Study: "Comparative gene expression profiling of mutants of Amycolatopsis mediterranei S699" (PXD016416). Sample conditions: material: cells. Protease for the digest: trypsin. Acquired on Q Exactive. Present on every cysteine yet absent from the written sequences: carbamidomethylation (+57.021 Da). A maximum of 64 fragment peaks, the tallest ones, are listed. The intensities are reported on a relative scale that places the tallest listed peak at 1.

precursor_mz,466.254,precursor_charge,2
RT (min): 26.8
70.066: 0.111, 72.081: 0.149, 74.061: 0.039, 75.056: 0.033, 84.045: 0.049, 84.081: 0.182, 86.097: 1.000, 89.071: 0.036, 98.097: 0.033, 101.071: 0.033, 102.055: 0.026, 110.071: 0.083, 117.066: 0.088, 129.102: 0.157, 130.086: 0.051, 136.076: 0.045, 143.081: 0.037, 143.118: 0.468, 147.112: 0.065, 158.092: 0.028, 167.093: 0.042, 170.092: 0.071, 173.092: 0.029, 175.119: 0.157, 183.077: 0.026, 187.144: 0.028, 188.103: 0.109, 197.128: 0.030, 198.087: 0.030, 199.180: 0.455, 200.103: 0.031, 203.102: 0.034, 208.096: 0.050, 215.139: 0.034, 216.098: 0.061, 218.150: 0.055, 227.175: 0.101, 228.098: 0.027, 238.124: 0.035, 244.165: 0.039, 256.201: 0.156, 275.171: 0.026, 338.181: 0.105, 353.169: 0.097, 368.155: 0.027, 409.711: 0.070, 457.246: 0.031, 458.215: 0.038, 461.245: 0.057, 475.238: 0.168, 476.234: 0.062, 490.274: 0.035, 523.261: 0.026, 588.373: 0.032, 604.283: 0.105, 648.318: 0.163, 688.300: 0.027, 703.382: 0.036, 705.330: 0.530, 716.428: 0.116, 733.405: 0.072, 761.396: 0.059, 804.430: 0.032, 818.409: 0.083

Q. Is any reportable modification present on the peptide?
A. No, nothing to report.

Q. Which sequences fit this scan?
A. LLTEHYR
Confidence in the match: 99%

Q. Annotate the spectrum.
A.
  86.097 Imm-L/I
  705.330 y5
  199.180 a2
  475.238 y3
  175.119 y1
  338.181 y2
  604.283 y4
  227.175 b2
  353.169 y5^2+
  818.409 y6
  110.071 Imm-H
  409.711 y6^2+
  84.045 Imm-E-18
  136.076 Imm-Y
  74.061 Imm-T
  458.215 y3-17
  215.139 internal-LT
  457.246 p-18^2+
  197.128 internal-LT-18
  187.144 internal-LT-28
  158.092 y1-17
  688.300 y5-17
  368.155 internal-TEH
  102.055 Imm-E